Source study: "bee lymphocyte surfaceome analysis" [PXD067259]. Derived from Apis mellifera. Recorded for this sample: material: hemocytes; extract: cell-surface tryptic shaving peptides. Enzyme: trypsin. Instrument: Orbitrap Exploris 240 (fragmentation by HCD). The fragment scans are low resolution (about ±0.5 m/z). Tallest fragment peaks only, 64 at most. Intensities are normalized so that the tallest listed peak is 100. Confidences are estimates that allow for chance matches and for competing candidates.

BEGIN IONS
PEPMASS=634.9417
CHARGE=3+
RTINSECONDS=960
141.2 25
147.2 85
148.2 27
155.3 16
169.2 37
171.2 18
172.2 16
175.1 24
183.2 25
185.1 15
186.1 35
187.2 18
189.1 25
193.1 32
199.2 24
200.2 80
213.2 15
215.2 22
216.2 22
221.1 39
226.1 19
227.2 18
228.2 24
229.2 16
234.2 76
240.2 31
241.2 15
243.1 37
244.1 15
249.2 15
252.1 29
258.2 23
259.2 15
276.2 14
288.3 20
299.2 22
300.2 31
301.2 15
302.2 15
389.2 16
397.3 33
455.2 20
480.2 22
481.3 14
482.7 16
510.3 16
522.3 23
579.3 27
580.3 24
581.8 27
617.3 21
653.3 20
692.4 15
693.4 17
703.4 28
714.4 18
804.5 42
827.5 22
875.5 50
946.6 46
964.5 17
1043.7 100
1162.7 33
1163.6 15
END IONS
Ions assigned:
147.2  y1
234.2  y2
397.3  y3
199.2  y3^2
510.3  y4
827.5  y7
964.5  y8
482.7  y8^2
1162.7  y10
581.8  y10^2
221.1  b2
216.2  y2-18
193.1  a2
Best candidate: YGGGQYDPTHSDDIYSK
Confidence: 99%
Modifications: none | Theoretical neutral mass: 1901.8068 Da | Intensity explained: 26% | Backbone bonds with an ion: 8 of 16 | Termini: one end was not made by the enzyme